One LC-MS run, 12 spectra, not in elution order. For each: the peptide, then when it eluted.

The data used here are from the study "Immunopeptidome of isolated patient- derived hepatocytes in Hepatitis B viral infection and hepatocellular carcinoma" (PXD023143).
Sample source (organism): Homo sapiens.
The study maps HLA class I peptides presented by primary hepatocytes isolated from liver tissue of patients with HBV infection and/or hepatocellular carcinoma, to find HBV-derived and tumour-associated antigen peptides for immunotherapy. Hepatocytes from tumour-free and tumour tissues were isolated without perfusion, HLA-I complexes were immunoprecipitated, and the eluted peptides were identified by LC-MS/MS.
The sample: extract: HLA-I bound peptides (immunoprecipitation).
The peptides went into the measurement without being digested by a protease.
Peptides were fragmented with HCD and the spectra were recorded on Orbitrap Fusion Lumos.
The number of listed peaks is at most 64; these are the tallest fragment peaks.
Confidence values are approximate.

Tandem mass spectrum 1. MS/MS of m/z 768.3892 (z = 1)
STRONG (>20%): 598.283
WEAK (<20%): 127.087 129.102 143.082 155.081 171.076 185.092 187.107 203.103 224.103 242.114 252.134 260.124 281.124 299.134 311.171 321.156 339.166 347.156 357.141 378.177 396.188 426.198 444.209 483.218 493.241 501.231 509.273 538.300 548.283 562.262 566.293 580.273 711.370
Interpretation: GLPGSPGSP (confidence 98%)
Ions assigned:
ion	m/z
internal PG-CO	127.087
internal PG	155.081
y2-H2O	185.092
y2	203.103
y3-H2O	242.114
y3	260.124
internal GSPG	299.134
y4-H2O	339.166
internal PGSPG	396.188
y5-H2O	426.198
y5	444.209
y6-H2O	483.218
y6	501.231
b6	509.273
a7	538.300
b7-H2O	548.283
b7	566.293
y7-H2O	580.273
y7	598.283
y8	711.370
RT: 45.6 min

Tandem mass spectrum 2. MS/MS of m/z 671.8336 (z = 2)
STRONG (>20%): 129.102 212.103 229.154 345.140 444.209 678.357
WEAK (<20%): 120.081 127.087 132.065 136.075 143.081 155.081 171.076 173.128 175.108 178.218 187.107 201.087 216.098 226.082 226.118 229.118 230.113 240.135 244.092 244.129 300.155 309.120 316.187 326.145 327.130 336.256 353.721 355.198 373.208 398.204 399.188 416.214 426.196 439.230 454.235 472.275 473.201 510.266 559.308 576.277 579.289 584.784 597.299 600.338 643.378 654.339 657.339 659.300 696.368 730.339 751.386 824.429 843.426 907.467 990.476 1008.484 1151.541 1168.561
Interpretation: NPNIASVQTNEVG (confidence 99%)
Ions assigned:
ion	m/z
y2	175.108
b2	212.103
b3-NH3	309.120
b3	326.145
internal TNE-H2O	327.130
internal TNE	345.140
internal SVQT	416.214
b4	439.230
internal TNEV	444.209
internal QTNE	473.201
b5	510.266
b6-H2O	579.289
b6	597.299
b7-H2O	678.357
b7	696.368
b8	824.429
b9-H2O	907.467
b11-NH3	1151.541
b11	1168.561
RT: 53.6 min

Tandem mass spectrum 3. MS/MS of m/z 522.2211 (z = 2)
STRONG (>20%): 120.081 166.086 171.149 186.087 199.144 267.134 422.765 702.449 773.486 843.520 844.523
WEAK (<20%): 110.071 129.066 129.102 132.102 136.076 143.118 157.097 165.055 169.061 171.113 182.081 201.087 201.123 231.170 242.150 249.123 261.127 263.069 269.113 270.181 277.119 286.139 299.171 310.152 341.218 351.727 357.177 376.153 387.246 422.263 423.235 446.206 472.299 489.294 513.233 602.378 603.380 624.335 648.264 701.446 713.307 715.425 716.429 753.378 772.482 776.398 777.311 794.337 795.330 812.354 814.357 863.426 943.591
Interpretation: GQIM(ox)DSETF (confidence 99%)
Ions assigned:
ion	m/z
imm F	120.081
y1	166.086
b2-NH3	169.061
b2	186.087
y2-H2O	249.123
y2	267.134
b3	299.171
internal IM(ox)D	376.153
b4	446.206
b6	648.264
b7-CH4SO	713.307
b7	777.311
b8-CH4SO	814.357
Probable second peptide in the scan: VVAAVIWRK (2+, m/z 521.33): b2 199.144, b3 270.181, b4 341.218, y3 489.294, y4 602.378, y5 701.446, y6 772.482, y7 843.520
RT: 53.8 min

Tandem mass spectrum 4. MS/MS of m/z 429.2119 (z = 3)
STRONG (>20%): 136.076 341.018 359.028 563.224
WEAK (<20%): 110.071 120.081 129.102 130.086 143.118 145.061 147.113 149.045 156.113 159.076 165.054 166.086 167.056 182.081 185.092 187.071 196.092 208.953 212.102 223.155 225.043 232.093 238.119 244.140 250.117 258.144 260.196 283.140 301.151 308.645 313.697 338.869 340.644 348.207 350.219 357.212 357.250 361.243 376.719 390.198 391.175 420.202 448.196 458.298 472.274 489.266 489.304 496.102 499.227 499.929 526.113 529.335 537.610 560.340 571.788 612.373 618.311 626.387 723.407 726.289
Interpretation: RSM(ox)GDYAQTLK (confidence 99%)
Ions assigned:
ion	m/z
y1-H2O	129.102
y1-NH3	130.086
imm Y	136.076
y1	147.113
b3^2	196.092
b2	244.140
y2	260.196
internal AQT-H2O	283.140
internal AQT	301.151
y3	361.243
b3	391.175
a4	420.202
b4	448.196
y4-NH3	472.274
y4	489.304
b5-CH4SO	499.227
y5	560.340
b5	563.224
y6	723.407
b6	726.289
Probable second peptide in the scan: SGSPATPLK (2+, m/z 429.24): b2 145.061, b3 232.093, y3 357.250, y4 458.298, y5 529.335, y6 626.387
RT: 33.6 min

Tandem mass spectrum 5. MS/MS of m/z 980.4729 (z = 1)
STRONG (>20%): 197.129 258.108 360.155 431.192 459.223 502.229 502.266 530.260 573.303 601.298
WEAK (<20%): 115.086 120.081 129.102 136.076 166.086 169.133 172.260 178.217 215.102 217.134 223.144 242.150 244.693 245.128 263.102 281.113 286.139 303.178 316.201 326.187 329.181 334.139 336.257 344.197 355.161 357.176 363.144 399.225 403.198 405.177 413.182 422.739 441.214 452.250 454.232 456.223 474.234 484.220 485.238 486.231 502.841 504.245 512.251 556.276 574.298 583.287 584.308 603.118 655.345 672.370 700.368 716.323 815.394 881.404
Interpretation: VPFDAAVDF (confidence 99%)
Ions assigned:
ion	m/z
imm F	120.081
y1	166.086
a2	169.133
b2	197.129
internal AAV	242.150
internal DAA	258.108
y2-H2O	263.102
y2	281.113
internal AVD	286.139
a3	316.201
internal FDA	334.139
b3	344.197
internal DAAV	357.176
internal PFD	360.155
internal FDAA	405.177
internal PFDA	431.192
b4-H2O	441.214
b4	459.223
internal PFDAA	502.229
a5	502.266
y5-H2O	504.245
b5-H2O	512.251
b5	530.260
a6	573.303
b6-H2O	583.287
b6	601.298
a7	672.370
b7	700.368
b8	815.394
y8	881.404
RT: 87.1 min

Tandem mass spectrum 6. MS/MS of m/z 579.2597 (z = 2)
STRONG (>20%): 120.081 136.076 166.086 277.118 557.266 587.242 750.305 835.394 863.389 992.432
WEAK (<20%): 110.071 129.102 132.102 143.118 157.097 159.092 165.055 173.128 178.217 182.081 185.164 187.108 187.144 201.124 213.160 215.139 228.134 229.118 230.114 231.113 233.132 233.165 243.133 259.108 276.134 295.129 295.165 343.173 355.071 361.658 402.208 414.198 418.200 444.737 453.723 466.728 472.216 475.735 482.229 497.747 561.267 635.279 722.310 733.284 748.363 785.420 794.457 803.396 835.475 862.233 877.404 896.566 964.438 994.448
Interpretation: DAREDYIEF (confidence 99%)
Ions assigned:
ion	m/z
imm F	120.081
imm Y	136.076
y1	166.086
internal IE-CO	215.139
internal IE	243.133
y2-H2O	277.118
y2	295.129
b3	343.173
b4	472.216
b5	587.242
a6	722.310
b6-NH3	733.284
b6	750.305
a7	835.394
b7	863.389
a8	964.438
b8	992.432
RT: 72.4 min

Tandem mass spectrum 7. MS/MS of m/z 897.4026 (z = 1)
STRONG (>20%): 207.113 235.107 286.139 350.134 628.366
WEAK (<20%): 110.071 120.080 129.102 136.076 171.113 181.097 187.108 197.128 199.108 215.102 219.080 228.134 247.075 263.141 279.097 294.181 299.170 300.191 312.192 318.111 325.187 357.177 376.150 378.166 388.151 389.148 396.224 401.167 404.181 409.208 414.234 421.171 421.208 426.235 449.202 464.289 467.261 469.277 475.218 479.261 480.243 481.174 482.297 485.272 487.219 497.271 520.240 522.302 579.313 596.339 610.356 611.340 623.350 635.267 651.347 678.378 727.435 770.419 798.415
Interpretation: AYDVADML (confidence 95%)
Ions assigned:
ion	m/z
imm Y	136.076
a2	207.113
b2	235.107
y2	263.141
internal DVA	286.139
internal ADM	318.111
b3	350.134
y3	378.166
internal DVAD	401.167
a4	421.208
b4	449.202
b5	520.240
b6	635.267
RT: 83.1 min

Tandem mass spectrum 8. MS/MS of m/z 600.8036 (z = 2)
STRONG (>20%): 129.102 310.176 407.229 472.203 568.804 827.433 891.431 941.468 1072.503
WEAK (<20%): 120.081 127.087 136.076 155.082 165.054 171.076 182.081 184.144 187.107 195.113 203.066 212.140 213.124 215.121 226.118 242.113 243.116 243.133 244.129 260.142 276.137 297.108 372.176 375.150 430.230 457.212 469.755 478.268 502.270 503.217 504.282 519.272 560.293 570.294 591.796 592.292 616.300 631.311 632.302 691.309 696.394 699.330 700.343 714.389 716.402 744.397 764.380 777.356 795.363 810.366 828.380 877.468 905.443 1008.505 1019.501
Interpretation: KMLEEIM(ox)KY (confidence 99%)
Ions assigned:
ion	m/z
imm Y	136.076
y1	182.081
b2-NH3	243.116
b2	260.142
y2	310.176
internal LEE	372.176
y3	457.212
b4	502.270
internal MLEE	503.217
parent-CH4SO^2	568.804
y4	570.294
parent-H2O^2	591.796
parent-NH3^2	592.292
b5	631.311
a6	716.402
b6	744.397
y6-CH4SO	764.380
y6-H2O	810.366
b7-CH4SO	827.433
y6	828.380
y7-CH4SO	877.468
b7	891.431
y7	941.468
y8-CH4SO	1008.505
y8	1072.503
RT: 50.2 min

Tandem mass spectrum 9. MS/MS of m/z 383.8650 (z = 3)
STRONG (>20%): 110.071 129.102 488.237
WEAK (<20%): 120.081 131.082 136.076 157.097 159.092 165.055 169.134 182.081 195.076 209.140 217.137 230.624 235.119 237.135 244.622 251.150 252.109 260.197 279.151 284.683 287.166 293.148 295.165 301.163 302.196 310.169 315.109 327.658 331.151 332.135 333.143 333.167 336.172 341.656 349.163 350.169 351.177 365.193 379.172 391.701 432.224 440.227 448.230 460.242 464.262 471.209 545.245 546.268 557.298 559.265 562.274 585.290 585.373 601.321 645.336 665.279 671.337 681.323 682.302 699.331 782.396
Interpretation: GVNPHVNHLY (confidence 99%)
Ions assigned:
ion	m/z
imm H	110.071
a2	129.102
imm Y	136.076
b2	157.097
y1	182.081
internal HV-CO	209.140
internal PH	235.119
internal HV	237.135
internal HL	251.150
internal NH	252.109
y2	295.165
internal NPH	349.163
internal HVN	351.177
internal NHL	365.193
y6^2	391.701
y3	432.224
y7^2	440.227
internal VNPH	448.230
internal VNHL	464.262
internal HVNH	488.237
y4	546.268
internal PHVNH	585.290
y5	645.336
y6	782.396
RT: 43.2 min

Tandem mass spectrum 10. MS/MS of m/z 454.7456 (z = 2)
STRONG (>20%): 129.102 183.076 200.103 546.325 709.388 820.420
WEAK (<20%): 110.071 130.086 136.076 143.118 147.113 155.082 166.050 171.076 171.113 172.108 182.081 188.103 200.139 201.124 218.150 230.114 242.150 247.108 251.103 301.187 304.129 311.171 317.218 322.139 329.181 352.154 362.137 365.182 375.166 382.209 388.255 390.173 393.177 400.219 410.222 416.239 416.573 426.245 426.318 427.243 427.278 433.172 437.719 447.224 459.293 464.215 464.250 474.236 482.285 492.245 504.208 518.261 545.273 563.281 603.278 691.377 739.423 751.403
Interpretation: AQYSAAVAK (confidence 99%)
Ions assigned:
ion	m/z
y1-H2O	129.102
y1-NH3	130.086
imm Y	136.076
internal AV-CO	143.118
y1	147.113
internal AV	171.113
a2	172.108
b2-NH3	183.076
b2	200.103
y2-H2O	200.139
y2-NH3	201.124
y2	218.150
internal SAA	230.114
internal AAV	242.150
internal YS	251.103
internal YSA-H2O	304.129
y3	317.218
internal YSA	322.139
internal SAAV	329.181
y4	388.255
internal YSAA	393.177
y8-H2O^2	410.222
b4-NH3	433.172
y5	459.293
b5-NH3	504.208
y6	546.325
y7-H2O	691.377
y7	709.388
y8-NH3	820.420
RT: 31.6 min

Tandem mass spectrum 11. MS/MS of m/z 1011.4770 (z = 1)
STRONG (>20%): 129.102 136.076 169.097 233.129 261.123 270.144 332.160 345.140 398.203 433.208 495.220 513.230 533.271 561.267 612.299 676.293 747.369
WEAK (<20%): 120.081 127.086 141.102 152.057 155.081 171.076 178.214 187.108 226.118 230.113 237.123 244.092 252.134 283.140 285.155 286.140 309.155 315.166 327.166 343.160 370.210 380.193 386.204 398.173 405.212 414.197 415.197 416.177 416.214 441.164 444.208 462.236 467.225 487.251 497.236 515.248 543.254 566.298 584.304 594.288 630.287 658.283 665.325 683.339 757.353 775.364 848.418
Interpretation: YPATGADVAF (confidence 99%)
Ions assigned:
ion	m/z
imm F	120.081
imm Y	136.076
internal ATG	230.113
a2	233.129
y2	237.123
internal GAD	244.092
internal PAT-H2O	252.134
b2	261.123
internal PAT	270.144
internal ADV	286.140
internal PATG	327.166
b3	332.160
internal GADV	343.160
internal TGAD	345.140
internal PATGA	398.203
a4	405.212
b4	433.208
internal PATGAD	513.230
a6	533.271
b6-H2O	543.254
b6	561.267
b7-H2O	658.283
b7	676.293
a8	747.369
b8-H2O	757.353
b8	775.364
y9	848.418
RT: 69.5 min

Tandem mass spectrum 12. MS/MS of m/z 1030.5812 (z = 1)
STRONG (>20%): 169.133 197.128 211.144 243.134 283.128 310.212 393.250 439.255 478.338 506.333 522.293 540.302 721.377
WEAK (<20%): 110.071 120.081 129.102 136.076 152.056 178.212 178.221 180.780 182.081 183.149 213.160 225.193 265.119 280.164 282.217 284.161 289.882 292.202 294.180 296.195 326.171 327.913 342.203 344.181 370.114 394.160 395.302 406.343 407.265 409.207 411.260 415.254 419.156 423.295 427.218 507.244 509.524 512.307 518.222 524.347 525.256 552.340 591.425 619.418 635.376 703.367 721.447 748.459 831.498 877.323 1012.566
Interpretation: LPVPVLETY (confidence 99%)
Ions assigned:
ion	m/z
imm Y	136.076
y1	182.081
a2	183.149
b2	211.144
y2-H2O	265.119
a3	282.217
y2	283.128
internal PVP	294.180
internal VPV	296.195
b3	310.212
internal LET-H2O	326.171
internal VLE	342.203
internal LET	344.181
internal PVPV	393.250
y3-H2O	394.160
b4	407.265
internal PVLE	439.255
a5	478.338
b5	506.333
y4-H2O	507.244
y4	525.256
internal PVLET	540.302
a6	591.425
b6	619.418
internal PVPVLE	635.376
y6-H2O	703.367
y6	721.377
b7	748.459
b8-H2O	831.498
parent-H2O	1012.566
RT: 88.4 min